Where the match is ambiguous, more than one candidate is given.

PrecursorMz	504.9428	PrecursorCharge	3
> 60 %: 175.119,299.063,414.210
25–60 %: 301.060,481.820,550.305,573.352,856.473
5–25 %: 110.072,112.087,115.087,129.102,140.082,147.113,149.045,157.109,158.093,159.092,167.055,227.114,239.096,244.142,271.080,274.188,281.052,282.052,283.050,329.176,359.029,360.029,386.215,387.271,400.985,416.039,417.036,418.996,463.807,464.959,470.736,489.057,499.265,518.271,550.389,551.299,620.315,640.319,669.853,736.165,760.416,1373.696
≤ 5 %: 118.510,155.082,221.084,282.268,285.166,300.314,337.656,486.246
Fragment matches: y1 +R 175.119, y2 +V 274.188, y3 +L 387.271, y4 +W 573.352, y7 +PGE 856.473, y9^2+ +SR 550.305, b2 +RQ 285.166, b3 +E 414.210, b5^2+ +SR 329.176, b8^2+ +PGE 470.736, b10^2+ +WL 620.315, b11^2+ +V 669.853, y1-18 157.109, y1-17 158.093, b5-17 640.319, a3 386.215, p-17^3+ 499.265, internal-PG 155.082, internal-SR 244.142, immonium R-17 112.087, immonium W 159.092
Interpretation: RQESRPGEWLVR (0.99)
Elemental formula: C65H105N23O19
Theoretical neutral mass: 1511.7957 Da
Explained intensity: 46%
Organism: Homo sapiens
Measured neutral mass: 1511.807 Da

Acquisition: Biological source: Homo sapiens. For these spectra the fragmentation method was HCD.